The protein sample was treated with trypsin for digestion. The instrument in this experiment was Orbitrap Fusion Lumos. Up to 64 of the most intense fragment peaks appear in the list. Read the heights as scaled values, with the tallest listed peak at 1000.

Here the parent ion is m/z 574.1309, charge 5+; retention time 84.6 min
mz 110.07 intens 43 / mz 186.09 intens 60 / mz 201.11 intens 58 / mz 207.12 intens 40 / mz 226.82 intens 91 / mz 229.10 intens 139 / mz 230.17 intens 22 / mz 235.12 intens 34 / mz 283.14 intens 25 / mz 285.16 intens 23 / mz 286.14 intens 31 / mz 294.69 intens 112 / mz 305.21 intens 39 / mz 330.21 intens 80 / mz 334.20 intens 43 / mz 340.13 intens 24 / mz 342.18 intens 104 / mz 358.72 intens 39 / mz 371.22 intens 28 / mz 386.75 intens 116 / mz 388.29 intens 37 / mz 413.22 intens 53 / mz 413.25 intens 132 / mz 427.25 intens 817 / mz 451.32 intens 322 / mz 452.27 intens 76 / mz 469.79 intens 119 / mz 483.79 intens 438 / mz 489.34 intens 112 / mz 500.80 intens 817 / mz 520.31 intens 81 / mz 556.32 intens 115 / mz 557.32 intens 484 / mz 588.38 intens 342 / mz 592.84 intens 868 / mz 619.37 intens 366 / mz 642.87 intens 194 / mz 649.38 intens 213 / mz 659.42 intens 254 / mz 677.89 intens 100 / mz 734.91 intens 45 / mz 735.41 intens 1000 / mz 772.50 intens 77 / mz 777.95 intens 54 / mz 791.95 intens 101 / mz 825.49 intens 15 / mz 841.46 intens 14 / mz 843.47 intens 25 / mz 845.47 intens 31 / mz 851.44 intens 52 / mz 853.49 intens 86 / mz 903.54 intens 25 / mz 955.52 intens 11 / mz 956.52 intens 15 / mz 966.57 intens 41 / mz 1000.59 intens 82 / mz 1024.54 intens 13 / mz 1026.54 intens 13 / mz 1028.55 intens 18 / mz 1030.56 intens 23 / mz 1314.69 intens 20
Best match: [+304.2071]-TNVPHIFAIGDIVGQPMLAHK[+304.2071]
Confidence: 0.99
Mods: a TMTpro tag on the N-terminus and a TMTpro tag on K21; Theoretical neutral mass: 2865.6184 Da; Mass error: -0.1 ppm; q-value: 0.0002; Order not fixed by the main ion series: T1-N2, P4-H5, V13-Q15
Ion assignments:
mz 110.07 intens 43 = H immonium / mz 186.09 intens 60 = GQ internal / mz 201.11 intens 58 = PM-CO internal / mz 207.12 intens 40 = PH-CO internal / mz 226.82 intens 91 = none / mz 229.10 intens 139 = PM internal / mz 230.17 intens 22 = none / mz 235.12 intens 34 = PH internal / mz 283.14 intens 25 = GQP internal / mz 285.16 intens 23 = VGQ internal / mz 286.14 intens 31 = IGD internal / mz 294.69 intens 112 = y2++ / mz 305.21 intens 39 = whole tag / mz 330.21 intens 80 = y3++ / mz 334.20 intens 43 = y6+++ / mz 340.13 intens 24 = none / mz 342.18 intens 104 = PML internal / mz 358.72 intens 39 = none / mz 371.22 intens 28 = none / mz 386.75 intens 116 = y4++ / mz 388.29 intens 37 = none / mz 413.22 intens 53 = PMLA internal / mz 413.25 intens 132 = none / mz 427.25 intens 817 = b5++ / mz 451.32 intens 322 = y1 / mz 452.27 intens 76 = y5++ / mz 469.79 intens 119 = none / mz 483.79 intens 438 = b6++ / mz 489.34 intens 112 = none / mz 500.80 intens 817 = y6++ / mz 520.31 intens 81 = b2 / mz 556.32 intens 115 = y7-NH3++ / mz 557.32 intens 484 = b7++ / mz 588.38 intens 342 = y2 / mz 592.84 intens 868 = b8++ / mz 619.37 intens 366 = b3 / mz 642.87 intens 194 = y9++ / mz 649.38 intens 213 = b9++ / mz 659.42 intens 254 = y3 / mz 677.89 intens 100 = b10++ / mz 734.91 intens 45 = none / mz 735.41 intens 1000 = b11++ / mz 772.50 intens 77 = y4 / mz 777.95 intens 54 = none / mz 791.95 intens 101 = b12++ / mz 825.49 intens 15 = a5 / mz 841.46 intens 14 = none / mz 843.47 intens 25 = none / mz 845.47 intens 31 = none / mz 851.44 intens 52 = none / mz 853.49 intens 86 = b5 / mz 903.54 intens 25 = y5 / mz 955.52 intens 11 = none / mz 956.52 intens 15 = none / mz 966.57 intens 41 = b6 / mz 1000.59 intens 82 = y6 / mz 1024.54 intens 13 = none / mz 1026.54 intens 13 = none / mz 1028.55 intens 18 = none / mz 1030.56 intens 23 = none / mz 1314.69 intens 20 = none